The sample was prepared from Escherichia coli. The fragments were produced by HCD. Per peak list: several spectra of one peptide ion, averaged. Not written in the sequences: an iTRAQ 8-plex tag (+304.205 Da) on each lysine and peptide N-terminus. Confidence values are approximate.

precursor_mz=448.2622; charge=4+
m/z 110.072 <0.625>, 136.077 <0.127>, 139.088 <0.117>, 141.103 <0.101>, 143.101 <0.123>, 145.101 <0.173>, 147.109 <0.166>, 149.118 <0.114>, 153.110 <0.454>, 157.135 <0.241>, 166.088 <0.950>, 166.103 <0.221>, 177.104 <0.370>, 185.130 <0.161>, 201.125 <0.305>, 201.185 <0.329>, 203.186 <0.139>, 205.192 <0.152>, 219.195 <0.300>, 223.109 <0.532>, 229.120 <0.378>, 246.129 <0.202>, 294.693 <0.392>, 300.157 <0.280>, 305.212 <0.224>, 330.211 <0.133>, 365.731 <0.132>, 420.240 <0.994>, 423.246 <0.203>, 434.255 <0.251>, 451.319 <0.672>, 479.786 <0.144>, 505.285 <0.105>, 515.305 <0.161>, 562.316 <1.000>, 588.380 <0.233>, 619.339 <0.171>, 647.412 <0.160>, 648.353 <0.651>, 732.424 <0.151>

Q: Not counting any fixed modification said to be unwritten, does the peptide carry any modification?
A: Modifications to report: none.

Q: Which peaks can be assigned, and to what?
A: 451.32 y1 +K, 588.38 y2 +H, 294.69 y2++, 330.21 y3++ +A, 365.73 y4++ +A, 423.25 y5++ +D, 479.79 y6++ +L, 515.31 y7++ +A, 420.24 b1 +D, 648.35 b3 +ID, 300.16 internal DLA, 110.07 H immonium, 305.21 whole tag

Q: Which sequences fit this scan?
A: DIDLALDAAHK
Assignment confidence: 99%

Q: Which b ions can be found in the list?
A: b1 and b3.

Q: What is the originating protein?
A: Aldehyde dehydrogenase B (aldB, P37685), residues 63 to 73.

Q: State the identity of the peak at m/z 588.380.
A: Assignment for m/z 588.380: y2, i.e. the last 2 residues (HK), charge 1+.